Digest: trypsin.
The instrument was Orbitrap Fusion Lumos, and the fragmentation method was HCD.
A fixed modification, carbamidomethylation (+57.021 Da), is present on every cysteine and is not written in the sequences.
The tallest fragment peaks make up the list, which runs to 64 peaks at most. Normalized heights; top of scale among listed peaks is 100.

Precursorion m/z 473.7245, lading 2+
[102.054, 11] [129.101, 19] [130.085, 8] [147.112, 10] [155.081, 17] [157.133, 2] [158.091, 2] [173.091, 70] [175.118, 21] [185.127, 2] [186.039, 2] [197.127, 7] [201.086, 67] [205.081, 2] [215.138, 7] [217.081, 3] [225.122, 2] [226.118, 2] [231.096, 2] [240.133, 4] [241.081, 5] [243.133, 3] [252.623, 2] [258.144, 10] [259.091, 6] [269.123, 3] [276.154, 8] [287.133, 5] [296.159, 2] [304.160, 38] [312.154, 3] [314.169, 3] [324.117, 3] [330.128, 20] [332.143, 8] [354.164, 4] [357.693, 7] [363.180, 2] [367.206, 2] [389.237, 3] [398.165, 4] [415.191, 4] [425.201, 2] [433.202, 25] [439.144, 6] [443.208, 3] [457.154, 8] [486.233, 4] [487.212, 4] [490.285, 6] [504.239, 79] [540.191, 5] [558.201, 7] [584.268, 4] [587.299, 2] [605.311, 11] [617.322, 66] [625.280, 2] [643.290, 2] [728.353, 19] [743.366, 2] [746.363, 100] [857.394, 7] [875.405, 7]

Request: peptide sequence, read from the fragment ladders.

At charge 2+, a precursor m/z of 473.7245 gives a neutral mass of 945.434 Da.

From a start of water plus a proton (19.018), the y ions read from the C-terminal end:
y1 175.118: +156.100 = R
y2 304.160: +129.042 = E
y3 433.202: +129.042 = E
y4 504.239: +71.037 = A
y5 617.322: +113.083 = L/I
y6 746.363: +129.041 = E
y7 875.405: +129.042 = E
Last y ion to MH+: 71.04 = A

b ions read from the N-terminal end; the starting point is a proton (1.007):
b2 201.086: +200.079 = possibly A + E
b3 330.128: +129.042 = E
b4 443.208: +113.080 = L/I
b6 643.290: +200.082 = possibly A + E
Between the last b ion and the whole peptide (MH+ - H2O): 285.14 = possibly E + R, or V + W

The peptide in the match is AEELAEER, at 945.440 Da by calculation. These steps cannot tell L from I.

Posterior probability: 99%
Ion assignments: y6 (746.363), y4 (504.239), a2 (173.091), b2 (201.086), y5 (617.322), y2 (304.160), y3 (433.202), y1 (175.118), b3 (330.128), y6-H2O (728.353), Imm-E (102.054), y7-H2O (857.394), int. EL-CO (215.138), y7 (875.405), int. EE (259.091), y2-NH3 (287.133), int. EE-H2O (241.081), y4-NH3 (487.212), y3-H2O (415.191), y4-H2O (486.233), int. EL (243.133), int. ELA (314.169), b4 (443.208), y4^2 (252.623), int. LA (185.127), int. EL-H2O (225.122), int. EE-CO (231.096), y1-NH3 (158.091), b6 (643.290), int. ELA-H2O (296.159), b4-H2O (425.201), int. LA-CO (157.133), b6-H2O (625.280)